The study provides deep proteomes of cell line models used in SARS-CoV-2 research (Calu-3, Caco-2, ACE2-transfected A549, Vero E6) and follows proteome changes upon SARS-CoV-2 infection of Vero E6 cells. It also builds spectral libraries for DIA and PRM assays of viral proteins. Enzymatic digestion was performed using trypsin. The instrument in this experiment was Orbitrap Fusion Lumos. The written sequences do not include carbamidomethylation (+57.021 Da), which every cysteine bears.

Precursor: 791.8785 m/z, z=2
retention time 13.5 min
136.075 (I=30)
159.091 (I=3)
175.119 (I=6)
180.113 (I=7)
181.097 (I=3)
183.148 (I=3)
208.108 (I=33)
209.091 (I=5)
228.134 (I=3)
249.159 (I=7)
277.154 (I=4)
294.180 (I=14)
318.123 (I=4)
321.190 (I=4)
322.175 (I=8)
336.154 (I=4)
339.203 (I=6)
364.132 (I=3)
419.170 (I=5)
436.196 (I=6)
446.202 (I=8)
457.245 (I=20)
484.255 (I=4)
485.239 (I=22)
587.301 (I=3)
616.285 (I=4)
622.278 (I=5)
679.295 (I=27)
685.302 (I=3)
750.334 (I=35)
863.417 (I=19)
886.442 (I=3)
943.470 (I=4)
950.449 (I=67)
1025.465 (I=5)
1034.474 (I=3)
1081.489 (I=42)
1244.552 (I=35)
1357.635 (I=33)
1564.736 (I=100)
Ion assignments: y1+ +R 175.119 | y3+ +TC 436.196 | y4+ +W 622.278 | y5+ +G 679.295 | y6+ +A 750.334 | y7+ +L 863.417 | y8+ +S 950.449 | y9+ +M 1081.489 | y10+ +Y 1244.552 | y11+ +I 1357.635 | b3+ +QPI 339.203 | y2-NH3+ 318.123 | y3-NH3+ 419.170 | b2-H2O+ 208.108 | b2-NH3+ 209.091 | b3-H2O+ 321.190 | b3-NH3+ 322.175 | b4-H2O+ 484.255 | b4-NH3+ 485.239 | b8-H2O+ 886.442 | b9-H2O+ 943.470 | internal IY-CO 249.159 | internal IY 277.154 | Imm-Y 136.075 | Imm-W 159.091
Call: QPIYMSLAGWTCR, near certain, 99%
Mods: only the fixed ones
Formula: C70H107N19O19S2
Monoisotopic mass: 1581.7432 Da
Precursor error: -0.5 ppm
Intensity explained: 69%
Bonds covered: 10 of 12
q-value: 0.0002